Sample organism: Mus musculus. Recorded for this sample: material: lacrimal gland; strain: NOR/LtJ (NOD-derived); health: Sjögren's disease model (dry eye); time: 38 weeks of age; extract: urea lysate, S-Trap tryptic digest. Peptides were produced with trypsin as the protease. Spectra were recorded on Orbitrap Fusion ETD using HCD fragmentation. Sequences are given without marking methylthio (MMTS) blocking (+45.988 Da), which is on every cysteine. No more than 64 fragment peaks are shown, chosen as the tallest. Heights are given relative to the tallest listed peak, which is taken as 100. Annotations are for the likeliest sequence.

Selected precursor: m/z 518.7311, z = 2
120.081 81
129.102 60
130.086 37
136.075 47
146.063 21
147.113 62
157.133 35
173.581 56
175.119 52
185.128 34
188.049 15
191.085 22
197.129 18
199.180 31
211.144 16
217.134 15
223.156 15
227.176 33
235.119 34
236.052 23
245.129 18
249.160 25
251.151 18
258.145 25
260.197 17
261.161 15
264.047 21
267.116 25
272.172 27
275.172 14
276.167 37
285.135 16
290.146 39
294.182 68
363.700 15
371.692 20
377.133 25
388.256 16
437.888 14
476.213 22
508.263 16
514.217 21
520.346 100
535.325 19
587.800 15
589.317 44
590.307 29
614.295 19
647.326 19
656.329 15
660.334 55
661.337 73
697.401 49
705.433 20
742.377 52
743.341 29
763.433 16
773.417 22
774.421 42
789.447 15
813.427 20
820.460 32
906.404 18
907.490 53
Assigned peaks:
- 175.119: y1+
- 236.052: a2+
- 264.047: b2+
- 290.146: y2+
- 377.133: b3+
- 476.213: y4+
- 660.334: y6+
- 773.417: y7+
Putative peptide: NCLALADDR
Certainty: probable, 90%
Modified residues: only the fixed ones; Molecular formula: C40H69N13O15S2; Monoisotopic mass: 1035.4478 Da; Mass error: -0.1 ppm; Bond coverage: 5 of 8; Source protein: Core histone macro-H2A.1 (Macroh2a1, Q9QZQ8); Organism: Mus musculus; Precursor neutral mass: 1035.448 Da; Order taken from the database: N1-C2, A4-L5, A6-D7